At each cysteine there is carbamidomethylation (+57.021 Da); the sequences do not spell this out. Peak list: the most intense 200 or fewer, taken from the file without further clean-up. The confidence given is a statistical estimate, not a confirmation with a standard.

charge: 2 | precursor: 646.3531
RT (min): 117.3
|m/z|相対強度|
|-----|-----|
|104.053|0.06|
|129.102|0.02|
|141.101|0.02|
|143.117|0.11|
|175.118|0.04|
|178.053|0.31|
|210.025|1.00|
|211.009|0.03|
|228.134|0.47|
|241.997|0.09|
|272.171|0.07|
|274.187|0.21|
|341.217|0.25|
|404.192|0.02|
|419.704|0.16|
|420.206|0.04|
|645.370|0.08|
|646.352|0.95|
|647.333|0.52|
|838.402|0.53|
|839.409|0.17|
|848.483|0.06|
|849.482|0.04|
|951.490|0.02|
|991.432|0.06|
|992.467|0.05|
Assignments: y1 +R 175.118 | y2 +P 272.171 | y7 838.402 | y7^2 419.704 | y8 +L 951.490 | b2 +LN 228.134 | b3 +I 341.217 | parent^2 646.352 | y7^2 M+1 420.206 | y7 M+1 839.409
Match: LNILPPDQEPR 99%
Modifications: none | Calculated monoisotopic mass: 1290.6932 Da | Backbone bonds with an ion: 5 of 10 | From protein: Cysteine--tRNA ligase (cysS, Q88IU4) | Taxon: Pseudomonas putida | Neutral mass: 1290.692 Da | Stretches of unproven order: L1-N2, P5-E9

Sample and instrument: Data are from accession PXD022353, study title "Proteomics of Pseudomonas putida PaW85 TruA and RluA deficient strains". This one is from Pseudomonas putida KT2440. The sample: strain: PaW85 (KT2440 isogenic); material: whole cells; genotype: rluA deletion; medium: M9 glucose + casamino acids; time: mid-log phase. Cleaved with trypsin. The mass spectrometer was LTQ Orbitrap XL.